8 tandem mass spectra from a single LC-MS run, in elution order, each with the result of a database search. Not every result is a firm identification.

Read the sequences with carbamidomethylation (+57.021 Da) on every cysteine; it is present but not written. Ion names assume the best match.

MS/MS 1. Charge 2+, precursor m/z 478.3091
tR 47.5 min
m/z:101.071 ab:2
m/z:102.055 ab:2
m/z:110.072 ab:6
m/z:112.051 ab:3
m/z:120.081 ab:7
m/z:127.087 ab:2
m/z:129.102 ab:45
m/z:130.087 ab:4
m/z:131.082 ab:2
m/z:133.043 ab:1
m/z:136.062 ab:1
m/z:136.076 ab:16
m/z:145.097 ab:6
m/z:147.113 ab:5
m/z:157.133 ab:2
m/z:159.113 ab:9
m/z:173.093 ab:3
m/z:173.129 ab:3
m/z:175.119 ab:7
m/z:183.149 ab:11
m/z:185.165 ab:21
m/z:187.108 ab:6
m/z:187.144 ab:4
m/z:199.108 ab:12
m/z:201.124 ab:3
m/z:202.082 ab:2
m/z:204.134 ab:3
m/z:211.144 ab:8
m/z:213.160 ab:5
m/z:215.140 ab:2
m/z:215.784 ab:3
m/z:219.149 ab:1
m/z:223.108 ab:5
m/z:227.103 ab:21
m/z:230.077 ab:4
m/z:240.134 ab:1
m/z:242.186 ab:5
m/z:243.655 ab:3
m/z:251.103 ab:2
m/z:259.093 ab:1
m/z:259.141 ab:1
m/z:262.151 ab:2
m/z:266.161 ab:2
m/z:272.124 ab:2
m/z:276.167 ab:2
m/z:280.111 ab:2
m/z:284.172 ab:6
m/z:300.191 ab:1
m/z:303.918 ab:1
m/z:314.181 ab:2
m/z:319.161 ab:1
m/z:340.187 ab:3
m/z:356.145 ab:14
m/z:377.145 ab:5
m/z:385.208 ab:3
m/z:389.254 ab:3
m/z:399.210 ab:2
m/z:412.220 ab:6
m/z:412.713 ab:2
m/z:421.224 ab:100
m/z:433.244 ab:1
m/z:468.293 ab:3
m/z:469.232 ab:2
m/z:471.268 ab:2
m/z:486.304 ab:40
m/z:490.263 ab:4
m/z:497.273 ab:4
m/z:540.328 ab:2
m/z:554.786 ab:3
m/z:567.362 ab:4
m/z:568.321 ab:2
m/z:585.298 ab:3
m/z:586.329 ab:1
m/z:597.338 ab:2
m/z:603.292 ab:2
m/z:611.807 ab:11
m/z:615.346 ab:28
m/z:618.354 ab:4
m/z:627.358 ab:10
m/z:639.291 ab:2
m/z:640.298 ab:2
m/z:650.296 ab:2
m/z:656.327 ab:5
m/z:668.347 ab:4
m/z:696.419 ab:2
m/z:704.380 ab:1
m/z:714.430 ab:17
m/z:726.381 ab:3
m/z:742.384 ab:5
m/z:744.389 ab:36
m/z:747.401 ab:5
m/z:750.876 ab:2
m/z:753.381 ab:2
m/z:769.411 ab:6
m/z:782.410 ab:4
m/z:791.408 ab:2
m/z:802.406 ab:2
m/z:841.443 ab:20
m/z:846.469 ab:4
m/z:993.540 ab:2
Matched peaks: 147.11 [y1+ +K], 284.17 [y2+ +H], 468.29 [y4+ +AL], 567.36 [y5+ +V], 714.43 [y6+ +F], 242.19 [b2+ +LK], 389.25 [b3+ +F], 129.10 [y1-H2O+], 130.09 [y1-NH3+], 266.16 [y2-H2O+], 110.07 [imm(H)], 120.08 [imm(F)]
Proposed sequence: LKFVALHK - very likely
Molecular formula: C47H78N12O9
Matched intensity: 16%
Species: Mus musculus
Observed mass: 954.604 Da
Likely interfering peptide: VINDFVEKGTQGK (3+), giving 204.13 [y2+], 213.16 [b2+], 433.24 [y4+], 490.26 [y5+], 618.35 [y6+], 747.40 [y7+], 846.47 [y8+], 993.54 [y9+]

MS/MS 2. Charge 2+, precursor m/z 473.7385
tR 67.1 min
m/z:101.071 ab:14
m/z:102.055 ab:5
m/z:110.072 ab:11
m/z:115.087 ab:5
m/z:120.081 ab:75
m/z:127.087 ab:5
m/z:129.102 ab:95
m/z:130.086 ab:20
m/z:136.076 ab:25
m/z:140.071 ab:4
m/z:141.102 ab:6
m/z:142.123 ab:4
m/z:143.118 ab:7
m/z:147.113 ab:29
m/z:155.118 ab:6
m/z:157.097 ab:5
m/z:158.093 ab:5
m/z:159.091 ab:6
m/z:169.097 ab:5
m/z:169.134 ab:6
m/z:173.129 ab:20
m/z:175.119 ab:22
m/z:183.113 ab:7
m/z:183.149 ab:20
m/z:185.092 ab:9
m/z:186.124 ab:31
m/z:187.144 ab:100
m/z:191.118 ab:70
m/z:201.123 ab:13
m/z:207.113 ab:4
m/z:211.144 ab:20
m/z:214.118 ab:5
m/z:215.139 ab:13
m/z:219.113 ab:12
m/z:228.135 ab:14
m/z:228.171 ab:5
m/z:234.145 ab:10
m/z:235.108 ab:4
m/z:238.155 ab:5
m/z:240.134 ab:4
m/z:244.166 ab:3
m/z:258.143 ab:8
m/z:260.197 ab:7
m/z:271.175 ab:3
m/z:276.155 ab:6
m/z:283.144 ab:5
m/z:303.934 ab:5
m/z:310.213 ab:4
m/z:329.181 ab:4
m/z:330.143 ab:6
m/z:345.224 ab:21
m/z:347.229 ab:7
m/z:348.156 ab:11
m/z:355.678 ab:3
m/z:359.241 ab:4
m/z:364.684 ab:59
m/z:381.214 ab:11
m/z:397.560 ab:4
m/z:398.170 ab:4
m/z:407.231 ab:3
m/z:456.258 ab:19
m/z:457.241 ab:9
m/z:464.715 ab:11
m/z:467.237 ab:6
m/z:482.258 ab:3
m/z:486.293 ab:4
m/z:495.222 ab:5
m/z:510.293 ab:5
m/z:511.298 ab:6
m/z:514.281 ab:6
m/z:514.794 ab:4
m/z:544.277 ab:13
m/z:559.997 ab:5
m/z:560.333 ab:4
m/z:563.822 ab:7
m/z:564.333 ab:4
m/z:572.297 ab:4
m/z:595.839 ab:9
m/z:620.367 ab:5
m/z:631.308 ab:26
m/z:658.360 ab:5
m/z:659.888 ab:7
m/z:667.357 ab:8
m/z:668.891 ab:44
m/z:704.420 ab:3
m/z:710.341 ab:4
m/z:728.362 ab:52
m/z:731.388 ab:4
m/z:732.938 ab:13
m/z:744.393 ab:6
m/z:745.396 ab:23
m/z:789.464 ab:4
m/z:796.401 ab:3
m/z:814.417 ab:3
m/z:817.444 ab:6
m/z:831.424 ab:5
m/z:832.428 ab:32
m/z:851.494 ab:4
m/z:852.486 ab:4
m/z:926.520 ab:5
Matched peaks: 147.11 [y1+ +K], 234.15 [y2+ +S], 381.21 [y3+ +F], 544.28 [y4+ +Y], 631.31 [y5+ +S], 728.36 [y6+ +P], 364.68 [y6++], 219.11 [b2+ +AF], 129.10 [y1-H2O+], 130.09 [y1-NH3+], 355.68 [y6-H2O++], 191.12 [a2+], 330.14 [internal PSY-H2O], 348.16 [internal PSY], 398.17 [internal SYF], 495.22 [internal FPSY], 120.08 [imm(F)], 136.08 [imm(Y)]
Proposed sequence: AFPSYFSK - near certain
Molecular formula: C47H63N9O12
Matched intensity: 41%
Species: Mus musculus
Observed mass: 945.462 Da
Likely interfering peptide: LSSFYSLK (2+), giving 201.12 [b2+], 260.20 [y2+], 347.23 [y3+], 510.29 [y4+], 744.39 [y6+], 831.42 [y7+]

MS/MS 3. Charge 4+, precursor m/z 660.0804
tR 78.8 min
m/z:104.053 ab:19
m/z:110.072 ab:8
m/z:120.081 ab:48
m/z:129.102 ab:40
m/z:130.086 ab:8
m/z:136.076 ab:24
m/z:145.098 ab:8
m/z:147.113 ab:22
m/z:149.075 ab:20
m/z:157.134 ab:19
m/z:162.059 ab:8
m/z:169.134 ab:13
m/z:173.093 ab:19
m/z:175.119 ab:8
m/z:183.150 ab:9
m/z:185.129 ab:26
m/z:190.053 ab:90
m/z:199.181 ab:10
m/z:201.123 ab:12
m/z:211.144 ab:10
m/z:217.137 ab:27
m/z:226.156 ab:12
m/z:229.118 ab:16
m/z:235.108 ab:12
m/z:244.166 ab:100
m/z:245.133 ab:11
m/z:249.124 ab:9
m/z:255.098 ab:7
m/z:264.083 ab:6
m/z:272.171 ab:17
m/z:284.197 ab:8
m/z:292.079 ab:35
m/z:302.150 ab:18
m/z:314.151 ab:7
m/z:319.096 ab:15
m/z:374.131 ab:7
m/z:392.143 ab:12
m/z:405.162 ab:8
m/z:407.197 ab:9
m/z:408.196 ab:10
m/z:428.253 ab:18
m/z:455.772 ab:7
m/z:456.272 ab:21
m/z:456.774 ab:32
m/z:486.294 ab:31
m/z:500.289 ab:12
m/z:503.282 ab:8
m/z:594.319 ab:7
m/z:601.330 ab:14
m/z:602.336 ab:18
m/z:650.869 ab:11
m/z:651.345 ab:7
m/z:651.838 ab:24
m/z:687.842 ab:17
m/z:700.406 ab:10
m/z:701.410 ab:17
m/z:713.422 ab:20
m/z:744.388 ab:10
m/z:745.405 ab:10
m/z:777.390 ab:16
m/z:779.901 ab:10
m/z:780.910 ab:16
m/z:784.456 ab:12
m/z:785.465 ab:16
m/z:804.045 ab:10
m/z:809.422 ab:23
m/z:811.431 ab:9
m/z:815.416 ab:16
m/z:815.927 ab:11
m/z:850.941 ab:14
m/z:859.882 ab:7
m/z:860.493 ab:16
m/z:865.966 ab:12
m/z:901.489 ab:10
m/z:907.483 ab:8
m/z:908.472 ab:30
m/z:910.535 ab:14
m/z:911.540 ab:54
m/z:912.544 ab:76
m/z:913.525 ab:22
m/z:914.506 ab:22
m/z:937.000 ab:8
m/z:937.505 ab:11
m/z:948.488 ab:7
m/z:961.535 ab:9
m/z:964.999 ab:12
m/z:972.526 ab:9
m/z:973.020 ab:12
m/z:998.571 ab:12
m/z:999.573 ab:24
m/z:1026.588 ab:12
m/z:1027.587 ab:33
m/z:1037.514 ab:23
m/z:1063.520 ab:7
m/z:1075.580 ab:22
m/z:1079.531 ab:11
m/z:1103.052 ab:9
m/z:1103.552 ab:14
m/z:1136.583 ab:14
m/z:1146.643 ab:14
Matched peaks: 147.11 [y1+ +K], 244.17 [y2+ +P], 1063.52 [y11+], 780.91 [y16++], 809.42 [y17++ +G], 865.97 [y18++ +L], 901.49 [y19++ +A], 601.33 [y19+++], 937.00 [y20++ +A], 972.53 [y21++ +A], 190.05 [b1+ +[Acetyl]-M[Oxidation]], 319.10 [b2+ +E], 129.10 [y1-H2O+], 130.09 [y1-NH3+], 226.16 [y2-H2O+], 255.10 [b2-CH4SO+], 162.06 [a1+], 392.14 [internal EFD], 104.05 [imm(M)], 110.07 [imm(H)], 120.08 [imm(F)], 937.51 [y20++ M+1], 973.02 [y21++ M+1]
Proposed sequence: [Acetyl]-M[Oxidation]EFDLAAALGPGSKKPEGAGHVGDPK - very likely
Molecular formula: C115H181N31O38S
Matched intensity: 29%
Observed mass: 2636.292 Da
Likely interfering peptide: ALVEYEIDLQK (2+), giving 185.13 [b2+], 284.20 [b3+], 503.28 [y4+], 745.41 [y6+], 908.47 [y7+], 1037.51 [y8+], 1136.58 [y9+]

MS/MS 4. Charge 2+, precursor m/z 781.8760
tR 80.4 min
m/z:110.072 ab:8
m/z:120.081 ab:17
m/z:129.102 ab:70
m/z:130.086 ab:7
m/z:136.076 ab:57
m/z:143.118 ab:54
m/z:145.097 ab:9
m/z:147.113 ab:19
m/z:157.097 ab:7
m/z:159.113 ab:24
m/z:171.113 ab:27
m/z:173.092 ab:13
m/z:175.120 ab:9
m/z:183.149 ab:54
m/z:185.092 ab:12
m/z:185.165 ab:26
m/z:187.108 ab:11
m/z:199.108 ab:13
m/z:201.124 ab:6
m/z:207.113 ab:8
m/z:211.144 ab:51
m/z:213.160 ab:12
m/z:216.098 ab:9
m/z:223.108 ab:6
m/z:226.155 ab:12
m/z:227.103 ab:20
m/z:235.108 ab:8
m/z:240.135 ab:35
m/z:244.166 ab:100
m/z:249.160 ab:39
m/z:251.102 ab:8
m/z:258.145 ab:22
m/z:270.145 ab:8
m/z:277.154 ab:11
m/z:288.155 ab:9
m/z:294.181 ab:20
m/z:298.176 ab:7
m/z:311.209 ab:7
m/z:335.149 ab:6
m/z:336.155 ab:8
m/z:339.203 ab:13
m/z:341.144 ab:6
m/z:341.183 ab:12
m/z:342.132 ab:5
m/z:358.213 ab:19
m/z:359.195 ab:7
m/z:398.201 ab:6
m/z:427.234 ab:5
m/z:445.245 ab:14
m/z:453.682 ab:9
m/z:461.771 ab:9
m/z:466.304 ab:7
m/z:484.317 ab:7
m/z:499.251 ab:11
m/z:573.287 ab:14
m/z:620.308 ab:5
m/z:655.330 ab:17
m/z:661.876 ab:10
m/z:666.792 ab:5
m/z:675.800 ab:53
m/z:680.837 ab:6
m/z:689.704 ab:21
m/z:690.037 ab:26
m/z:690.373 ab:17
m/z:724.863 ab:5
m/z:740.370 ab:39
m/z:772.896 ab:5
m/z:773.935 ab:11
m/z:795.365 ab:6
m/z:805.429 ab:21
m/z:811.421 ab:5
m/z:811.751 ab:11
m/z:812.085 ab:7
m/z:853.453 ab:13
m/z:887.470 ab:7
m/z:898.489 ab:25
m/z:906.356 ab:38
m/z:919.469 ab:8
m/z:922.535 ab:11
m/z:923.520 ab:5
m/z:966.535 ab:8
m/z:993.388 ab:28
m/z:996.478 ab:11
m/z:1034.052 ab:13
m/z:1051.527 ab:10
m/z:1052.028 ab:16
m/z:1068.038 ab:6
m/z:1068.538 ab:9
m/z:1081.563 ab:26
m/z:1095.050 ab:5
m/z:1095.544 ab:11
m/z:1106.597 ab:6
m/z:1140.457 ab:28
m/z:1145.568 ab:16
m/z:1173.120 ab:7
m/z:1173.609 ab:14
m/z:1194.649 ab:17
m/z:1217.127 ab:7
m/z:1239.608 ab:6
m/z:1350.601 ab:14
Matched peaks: 175.12 [y1+ +R], 335.15 [y2+ +C], 906.36 [y7+], 453.68 [y7++], 993.39 [y8+ +S], 1140.46 [y9+ +F], 1350.60 [y11+ +PL], 675.80 [y11++], 213.16 [b2+ +VI], 666.79 [y11-H2O++], 185.17 [a2+], 120.08 [imm(F)]
Proposed sequence: VIPLFSPQCGECR - near certain
Molecular formula: C67H107N19O20S2
Matched intensity: 15%
Species: Mus musculus
Observed mass: 1561.737 Da

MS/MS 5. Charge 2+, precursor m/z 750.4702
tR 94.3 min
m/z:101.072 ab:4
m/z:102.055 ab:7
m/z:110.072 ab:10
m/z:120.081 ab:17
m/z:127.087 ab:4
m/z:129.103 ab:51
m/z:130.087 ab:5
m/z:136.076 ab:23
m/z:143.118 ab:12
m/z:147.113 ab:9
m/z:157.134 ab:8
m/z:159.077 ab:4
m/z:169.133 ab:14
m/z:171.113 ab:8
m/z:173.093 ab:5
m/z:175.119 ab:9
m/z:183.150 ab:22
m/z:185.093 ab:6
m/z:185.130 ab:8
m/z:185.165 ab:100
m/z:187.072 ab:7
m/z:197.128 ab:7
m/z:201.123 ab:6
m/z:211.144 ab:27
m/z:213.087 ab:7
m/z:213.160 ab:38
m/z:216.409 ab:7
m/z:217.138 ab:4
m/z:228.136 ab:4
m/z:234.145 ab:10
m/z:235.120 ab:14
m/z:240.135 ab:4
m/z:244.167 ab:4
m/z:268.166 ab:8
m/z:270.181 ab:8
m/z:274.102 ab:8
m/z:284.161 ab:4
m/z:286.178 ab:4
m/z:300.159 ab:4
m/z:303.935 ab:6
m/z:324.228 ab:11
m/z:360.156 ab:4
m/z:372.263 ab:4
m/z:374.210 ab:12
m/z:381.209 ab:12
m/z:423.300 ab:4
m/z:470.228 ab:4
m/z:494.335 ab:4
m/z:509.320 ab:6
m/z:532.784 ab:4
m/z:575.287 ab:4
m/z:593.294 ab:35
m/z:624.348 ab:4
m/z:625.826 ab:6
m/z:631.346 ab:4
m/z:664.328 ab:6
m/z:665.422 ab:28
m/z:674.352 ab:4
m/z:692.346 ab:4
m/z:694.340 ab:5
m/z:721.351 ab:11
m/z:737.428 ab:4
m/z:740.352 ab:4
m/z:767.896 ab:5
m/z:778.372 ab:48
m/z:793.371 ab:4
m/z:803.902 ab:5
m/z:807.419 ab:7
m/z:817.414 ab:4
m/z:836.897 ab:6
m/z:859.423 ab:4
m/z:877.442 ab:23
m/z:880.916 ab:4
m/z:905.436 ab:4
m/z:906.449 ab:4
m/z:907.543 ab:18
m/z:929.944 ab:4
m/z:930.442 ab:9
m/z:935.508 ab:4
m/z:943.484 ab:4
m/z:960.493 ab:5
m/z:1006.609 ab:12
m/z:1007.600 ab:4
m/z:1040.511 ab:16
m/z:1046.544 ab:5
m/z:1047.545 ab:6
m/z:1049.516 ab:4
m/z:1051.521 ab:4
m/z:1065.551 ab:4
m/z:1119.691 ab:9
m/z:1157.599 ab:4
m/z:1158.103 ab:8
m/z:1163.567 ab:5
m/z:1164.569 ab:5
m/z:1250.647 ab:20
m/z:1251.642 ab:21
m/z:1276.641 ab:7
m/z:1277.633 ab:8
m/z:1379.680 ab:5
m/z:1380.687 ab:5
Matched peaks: 147.11 [y1+ +K], 372.26 [y3+ +PK], 509.32 [y4+ +H], 624.35 [y5+ +D], 737.43 [y6+ +L], 907.54 [y8+ +GL], 1006.61 [y9+ +V], 1119.69 [y10+ +L], 665.42 [y12++ +PI], 171.11 [b2+ +GI], 268.17 [b3+ +P], 494.34 [b5+ +IL], 129.10 [y1-H2O+], 130.09 [y1-NH3+], 143.12 [a2+], 110.07 [imm(H)]
Proposed sequence: GIPILVGLLDHPKK - very likely
Molecular formula: C71H122N18O17
Matched intensity: 19%
Observed mass: 1498.926 Da
Likely interfering peptide: VLGESPVPHTMLNLKEPLYVGGAPDFSK (4+), giving 213.16 [b2+], 234.15 [y2+], 270.18 [b3+], 593.29 [y5+], 664.33 [y6+], 721.35 [y7+], 778.37 [y8+], 877.44 [y9+], 1040.51 [y10+], 1250.65 [y12+], 1379.68 [y13+]

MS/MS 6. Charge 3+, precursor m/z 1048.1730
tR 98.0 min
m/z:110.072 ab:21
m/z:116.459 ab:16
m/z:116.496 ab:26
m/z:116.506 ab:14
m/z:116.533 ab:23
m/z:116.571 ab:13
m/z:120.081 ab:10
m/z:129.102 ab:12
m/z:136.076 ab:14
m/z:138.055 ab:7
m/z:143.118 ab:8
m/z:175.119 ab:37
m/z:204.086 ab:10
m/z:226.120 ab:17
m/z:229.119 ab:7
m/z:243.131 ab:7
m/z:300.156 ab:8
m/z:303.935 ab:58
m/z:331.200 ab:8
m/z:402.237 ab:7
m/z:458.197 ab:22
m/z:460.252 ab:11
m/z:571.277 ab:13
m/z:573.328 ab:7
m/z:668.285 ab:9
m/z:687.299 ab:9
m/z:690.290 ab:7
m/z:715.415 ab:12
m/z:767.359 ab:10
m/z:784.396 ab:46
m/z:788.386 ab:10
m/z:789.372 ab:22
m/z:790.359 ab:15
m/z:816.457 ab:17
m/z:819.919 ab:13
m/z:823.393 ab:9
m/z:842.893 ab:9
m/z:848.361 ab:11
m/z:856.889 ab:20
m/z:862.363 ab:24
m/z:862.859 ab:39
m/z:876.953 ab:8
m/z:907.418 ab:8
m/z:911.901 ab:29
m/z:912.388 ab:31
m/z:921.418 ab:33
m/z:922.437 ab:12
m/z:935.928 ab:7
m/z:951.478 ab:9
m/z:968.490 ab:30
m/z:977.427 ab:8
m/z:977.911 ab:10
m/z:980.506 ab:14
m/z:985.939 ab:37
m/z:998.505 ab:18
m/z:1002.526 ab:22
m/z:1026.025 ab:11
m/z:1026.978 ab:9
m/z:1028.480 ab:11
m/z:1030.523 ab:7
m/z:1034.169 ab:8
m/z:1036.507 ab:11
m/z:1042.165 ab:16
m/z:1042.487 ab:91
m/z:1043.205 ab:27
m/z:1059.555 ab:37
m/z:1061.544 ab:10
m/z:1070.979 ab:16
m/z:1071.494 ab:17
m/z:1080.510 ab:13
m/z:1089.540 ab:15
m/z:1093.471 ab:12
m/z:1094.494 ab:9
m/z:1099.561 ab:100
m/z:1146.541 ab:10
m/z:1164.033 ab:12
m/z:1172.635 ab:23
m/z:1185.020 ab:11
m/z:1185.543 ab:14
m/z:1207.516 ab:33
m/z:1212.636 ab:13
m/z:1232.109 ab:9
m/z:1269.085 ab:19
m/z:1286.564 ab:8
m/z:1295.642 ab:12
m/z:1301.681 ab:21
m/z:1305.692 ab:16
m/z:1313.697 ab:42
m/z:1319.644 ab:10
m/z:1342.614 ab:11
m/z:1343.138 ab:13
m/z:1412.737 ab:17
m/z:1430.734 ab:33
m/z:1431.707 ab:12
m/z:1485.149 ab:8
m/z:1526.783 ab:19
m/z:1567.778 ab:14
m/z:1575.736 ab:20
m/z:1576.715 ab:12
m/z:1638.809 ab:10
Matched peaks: 175.12 [y1+ +R], 460.25 [y4+ +GLD], 573.33 [y5+ +L], 715.42 [y7+ +AA], 816.46 [y8+ +T], 1002.53 [y9+ +W], 1059.56 [y10+ +G], 1172.64 [y11+ +L], 1301.68 [y12+ +E], 1430.73 [y13+ +E], 1567.78 [y14+ +H], 784.40 [y14++], 1638.81 [y15+ +A], 819.92 [y15++], 968.49 [y18++ +PSL], 1343.14 [y25++], 458.20 [b4+], 1093.47 [b10+], 1207.52 [b11+ +N], 1575.74 [b15+], 856.89 [b16++ +H], 921.42 [b17++ +E], 985.94 [b18++ +E], 1042.49 [b19++ +L], 1070.98 [b20++ +G], 1164.03 [b21++ +W], 1412.74 [y13-H2O+], 1286.56 [b12-H2O+], 687.30 [b13-H2O++], 977.43 [b18-NH3++], 1042.17 [prec-H2O+++], 229.12 [internal LD], 300.16 [internal ELG], 110.07 [imm(H)], 136.08 [imm(Y)]
Proposed sequence: REGDVAACYANPSLAHEELGWTAALGLDR - near certain
Molecular formula: C135H208N40O45S
Matched intensity: 42%
Species: Mus musculus
Observed mass: 3141.497 Da

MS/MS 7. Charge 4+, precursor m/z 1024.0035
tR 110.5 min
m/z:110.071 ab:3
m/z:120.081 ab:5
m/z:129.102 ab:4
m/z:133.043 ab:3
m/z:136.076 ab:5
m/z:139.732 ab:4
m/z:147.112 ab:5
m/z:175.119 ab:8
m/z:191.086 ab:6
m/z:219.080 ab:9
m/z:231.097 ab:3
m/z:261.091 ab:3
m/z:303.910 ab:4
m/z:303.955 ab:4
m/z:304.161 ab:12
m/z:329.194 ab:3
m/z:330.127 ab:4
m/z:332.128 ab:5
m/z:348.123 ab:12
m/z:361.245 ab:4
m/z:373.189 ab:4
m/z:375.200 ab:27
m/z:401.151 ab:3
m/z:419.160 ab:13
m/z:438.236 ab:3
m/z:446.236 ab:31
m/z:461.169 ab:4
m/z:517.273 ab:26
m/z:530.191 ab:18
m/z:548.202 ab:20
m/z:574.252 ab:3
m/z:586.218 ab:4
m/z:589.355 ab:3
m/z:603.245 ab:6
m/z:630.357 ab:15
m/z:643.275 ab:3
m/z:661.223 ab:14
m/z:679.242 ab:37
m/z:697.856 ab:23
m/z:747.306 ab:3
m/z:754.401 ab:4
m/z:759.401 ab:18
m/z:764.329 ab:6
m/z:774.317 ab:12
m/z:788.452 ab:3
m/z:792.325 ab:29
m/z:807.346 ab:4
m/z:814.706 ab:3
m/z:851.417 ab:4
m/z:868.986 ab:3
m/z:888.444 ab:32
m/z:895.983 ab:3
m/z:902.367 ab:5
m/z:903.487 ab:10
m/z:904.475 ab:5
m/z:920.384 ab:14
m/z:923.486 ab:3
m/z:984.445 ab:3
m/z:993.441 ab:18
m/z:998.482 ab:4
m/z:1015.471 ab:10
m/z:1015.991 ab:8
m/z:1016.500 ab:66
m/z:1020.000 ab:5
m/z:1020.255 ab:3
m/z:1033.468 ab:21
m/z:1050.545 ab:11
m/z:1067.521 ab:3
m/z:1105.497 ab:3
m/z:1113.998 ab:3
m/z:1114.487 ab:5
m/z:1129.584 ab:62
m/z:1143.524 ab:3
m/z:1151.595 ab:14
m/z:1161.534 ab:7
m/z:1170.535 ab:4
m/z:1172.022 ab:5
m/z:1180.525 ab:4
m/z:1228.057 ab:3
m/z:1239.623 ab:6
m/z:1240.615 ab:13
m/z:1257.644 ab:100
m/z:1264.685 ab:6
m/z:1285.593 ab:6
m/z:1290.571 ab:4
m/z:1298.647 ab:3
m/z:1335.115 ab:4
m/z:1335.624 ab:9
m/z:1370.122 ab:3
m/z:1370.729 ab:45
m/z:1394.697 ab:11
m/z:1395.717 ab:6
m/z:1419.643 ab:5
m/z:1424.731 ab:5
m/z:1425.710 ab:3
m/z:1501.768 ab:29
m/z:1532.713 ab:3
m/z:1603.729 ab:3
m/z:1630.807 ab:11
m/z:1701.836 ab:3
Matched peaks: 175.12 [y1+ +R], 329.19 [y3+ +GP], 1129.58 [y10+], 1394.70 [y13+ +PPA], 697.86 [y13++], 754.40 [y14++ +I], 895.98 [y17++ +GLI], 1180.53 [b20++], 574.25 [y5-NH3+], 1015.47 [y9-NH3+], 1290.57 [b10-NH3+], 1143.52 [b19-NH3++], 1172.02 [b20-NH3++], 1228.06 [b21-H2O++], 110.07 [imm(H)], 120.08 [imm(F)], 136.08 [imm(Y)]
Proposed sequence: QHEDFVWLHDTLTETTDYAGLIIPPAPTKPDFDGPR - toss-up
Observed mass: 4091.985 Da
Likely interfering peptide: EDGTWGTEHREPAFPFQPGSITEVCITFDQADLTIK (4+), giving 147.11 [y1+], 361.25 [y3+], 589.36 [y5+], 788.45 [y7+], 1050.55 [y9+], 1151.60 [y10+], 1264.69 [y11+]

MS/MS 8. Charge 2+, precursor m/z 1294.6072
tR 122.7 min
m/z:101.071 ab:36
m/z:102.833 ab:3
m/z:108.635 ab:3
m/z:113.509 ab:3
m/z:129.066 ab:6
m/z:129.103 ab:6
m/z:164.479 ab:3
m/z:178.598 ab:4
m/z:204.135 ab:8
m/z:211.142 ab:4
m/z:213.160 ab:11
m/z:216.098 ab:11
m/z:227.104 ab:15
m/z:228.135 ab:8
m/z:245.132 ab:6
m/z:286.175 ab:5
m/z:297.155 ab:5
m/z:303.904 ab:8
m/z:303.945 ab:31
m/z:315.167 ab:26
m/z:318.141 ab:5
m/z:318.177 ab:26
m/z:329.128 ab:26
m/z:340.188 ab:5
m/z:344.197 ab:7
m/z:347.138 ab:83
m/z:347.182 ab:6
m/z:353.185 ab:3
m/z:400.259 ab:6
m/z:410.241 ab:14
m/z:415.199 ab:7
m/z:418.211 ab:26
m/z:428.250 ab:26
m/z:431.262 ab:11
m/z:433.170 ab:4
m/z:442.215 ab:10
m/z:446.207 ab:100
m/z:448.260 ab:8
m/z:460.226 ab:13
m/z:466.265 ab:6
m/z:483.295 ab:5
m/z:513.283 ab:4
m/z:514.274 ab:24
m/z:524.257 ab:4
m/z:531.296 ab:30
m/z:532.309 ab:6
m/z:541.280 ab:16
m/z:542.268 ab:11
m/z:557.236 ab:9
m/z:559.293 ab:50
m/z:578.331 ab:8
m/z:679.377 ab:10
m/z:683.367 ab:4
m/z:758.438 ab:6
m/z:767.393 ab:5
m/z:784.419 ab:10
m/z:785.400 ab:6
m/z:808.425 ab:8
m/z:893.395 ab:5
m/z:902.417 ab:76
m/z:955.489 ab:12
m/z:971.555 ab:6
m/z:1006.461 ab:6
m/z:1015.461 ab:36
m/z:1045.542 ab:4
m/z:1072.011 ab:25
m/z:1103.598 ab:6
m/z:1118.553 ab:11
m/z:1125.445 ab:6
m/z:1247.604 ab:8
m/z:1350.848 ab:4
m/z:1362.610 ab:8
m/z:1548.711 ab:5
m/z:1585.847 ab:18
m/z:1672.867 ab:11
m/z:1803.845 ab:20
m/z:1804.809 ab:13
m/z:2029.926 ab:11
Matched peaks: 204.14 [y2+ +GK], 318.18 [y3+ +N], 431.26 [y4+ +I], 578.33 [y5+ +F], 679.38 [y6+ +T], 808.43 [y7+ +E], 955.49 [y8+ +F], 1118.55 [y9+ +Y], 1247.60 [y10+ +E], 1362.61 [y11+ +D], 1548.71 [y12+ +W], 1803.85 [y15+ +PGT], 902.42 [y15++], 2029.93 [y17+ +PE], 1015.46 [y17++], 1072.01 [y18++ +L], 347.14 [b3+ +MSQ], 446.21 [b4+ +V], 559.29 [b5+ +L], 785.40 [b7+ +PE], 129.10 [y1-H2O+], 1006.46 [y17-H2O++], 329.13 [b3-H2O+], 541.28 [b5-H2O+], 542.27 [b5-NH3+], 418.21 [a4+], 531.30 [a5+], 213.16 [internal VL], 216.10 [internal SQ], 227.10 [internal PE], 228.14 [internal QV], 297.16 [internal SQV-H2O], 315.17 [internal SQV], 340.19 [internal LPE], 428.25 [internal SQVL], 557.24 [internal PGTWD], 101.07 [imm(Q)]
Proposed sequence: MSQVLPEPGTWDEYFETFINGK - near certain
Molecular formula: C119H170N26O37S
Matched intensity: 72%
Species: Mus musculus
Observed mass: 2587.200 Da

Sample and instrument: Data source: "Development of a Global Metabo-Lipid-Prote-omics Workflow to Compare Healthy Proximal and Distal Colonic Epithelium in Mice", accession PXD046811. Species sampled: Mus musculus. MTBE/MeOH/NH4Cl extraction; protein pellet lysed in urea, reduced, alkylated, trypsin digested, C18 desalted; nanoLC Q Exactive HF-X, DDA, positive mode. Experimental condition: genotype: wild type; health: healthy. The proteins were cleaved with trypsin. Mass spectrometer: Q Exactive HF-X. Fragmentation method: HCD.